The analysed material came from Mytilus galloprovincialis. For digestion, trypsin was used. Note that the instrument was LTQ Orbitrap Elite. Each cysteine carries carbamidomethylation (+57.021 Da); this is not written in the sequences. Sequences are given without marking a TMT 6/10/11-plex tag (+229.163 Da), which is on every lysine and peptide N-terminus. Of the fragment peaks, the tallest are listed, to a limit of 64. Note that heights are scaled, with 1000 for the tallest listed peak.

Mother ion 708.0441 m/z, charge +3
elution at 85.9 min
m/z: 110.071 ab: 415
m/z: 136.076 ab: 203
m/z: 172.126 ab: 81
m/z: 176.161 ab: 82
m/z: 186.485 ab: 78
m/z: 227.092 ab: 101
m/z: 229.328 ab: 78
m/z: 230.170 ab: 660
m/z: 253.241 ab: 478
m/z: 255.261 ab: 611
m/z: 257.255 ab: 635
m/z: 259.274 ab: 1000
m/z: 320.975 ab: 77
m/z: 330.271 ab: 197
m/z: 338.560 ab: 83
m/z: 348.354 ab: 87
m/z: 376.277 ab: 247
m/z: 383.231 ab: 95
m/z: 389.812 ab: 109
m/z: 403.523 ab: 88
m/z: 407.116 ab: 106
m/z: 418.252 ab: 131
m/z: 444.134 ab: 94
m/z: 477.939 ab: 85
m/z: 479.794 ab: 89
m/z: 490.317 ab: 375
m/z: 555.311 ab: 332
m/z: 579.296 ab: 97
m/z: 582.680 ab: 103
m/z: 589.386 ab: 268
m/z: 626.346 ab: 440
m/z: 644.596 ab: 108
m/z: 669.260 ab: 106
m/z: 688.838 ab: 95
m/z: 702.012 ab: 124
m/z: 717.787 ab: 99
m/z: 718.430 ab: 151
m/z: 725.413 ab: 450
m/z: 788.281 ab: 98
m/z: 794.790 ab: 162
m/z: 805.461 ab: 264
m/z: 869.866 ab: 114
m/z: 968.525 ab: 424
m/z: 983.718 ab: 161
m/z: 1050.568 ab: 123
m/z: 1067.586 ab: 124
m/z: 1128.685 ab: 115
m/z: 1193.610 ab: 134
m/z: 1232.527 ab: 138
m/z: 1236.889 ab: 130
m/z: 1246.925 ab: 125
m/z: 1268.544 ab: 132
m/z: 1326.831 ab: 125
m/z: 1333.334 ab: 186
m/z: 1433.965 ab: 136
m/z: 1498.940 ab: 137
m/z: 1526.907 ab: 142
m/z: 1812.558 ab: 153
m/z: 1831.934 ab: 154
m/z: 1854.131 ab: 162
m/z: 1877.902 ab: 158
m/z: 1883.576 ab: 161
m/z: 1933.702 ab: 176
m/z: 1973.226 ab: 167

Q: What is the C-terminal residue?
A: Residue: lysine (K).

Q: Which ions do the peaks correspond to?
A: y1 +K = 376.277; y2 +N = 490.317; y3 +V = 589.386; y4 +E = 718.430; y5 +S = 805.461; y6 +Y = 968.525; y7 +V = 1067.586; b2 +ST = 418.252; b3 +H = 555.311; b4 +A = 626.346; b5 +V = 725.413; y7-NH3 = 1050.568; imm. H = 110.071; imm. Y = 136.076; cleaved tag = 230.170

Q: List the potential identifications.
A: STHAVQDSVYSEVNK
P(correct): 99%
Not ruled out: none found

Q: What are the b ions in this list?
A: b2, b3, b4 and b5.